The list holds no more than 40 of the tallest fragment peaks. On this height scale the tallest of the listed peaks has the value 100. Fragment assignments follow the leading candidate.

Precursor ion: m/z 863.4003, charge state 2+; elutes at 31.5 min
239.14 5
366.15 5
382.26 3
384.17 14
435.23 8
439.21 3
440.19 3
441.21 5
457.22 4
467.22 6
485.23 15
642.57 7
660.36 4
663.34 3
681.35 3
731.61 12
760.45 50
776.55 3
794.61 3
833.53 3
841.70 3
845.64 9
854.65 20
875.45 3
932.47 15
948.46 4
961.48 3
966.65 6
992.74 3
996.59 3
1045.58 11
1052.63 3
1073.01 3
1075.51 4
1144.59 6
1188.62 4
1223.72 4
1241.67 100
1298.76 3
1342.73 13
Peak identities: 435.23 y3 +MER, 760.45 y6 +PID, 875.45 y7 +D, 932.47 y8 +G, 1045.58 y9 +I, 1144.59 y10 +V, 1241.67 y11 +P, 1342.73 y12 +T, 384.17 b3 +MDH, 485.23 b4 +T, 681.35 b6 +PV, 794.61 b7 +I, 966.65 b9 +GD, 1223.72 y11-H2O, 731.61 y13-H2O++, 366.15 b3-H2O, 467.22 b4-H2O, 833.53 b8-H2O, 948.46 b9-H2O, 457.22 a4, 854.65 p-H2O++
Peptide call: MDHTPVIGDPIDMER
ID confidence: confident
Lower-ranked matches: none found
Formula: C72H116N20O25S2
Intensity explained: 81%
Observed mass: 1724.786 Da
Order not shown by the fragments: M1-H3, P10-D12, M13-R15

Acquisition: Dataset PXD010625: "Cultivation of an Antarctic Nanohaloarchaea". Peptides were produced with trypsin as the protease. Run on Orbitrap Fusion Lumos. Fragments were measured at unit resolution, so match them within 0.5 m/z.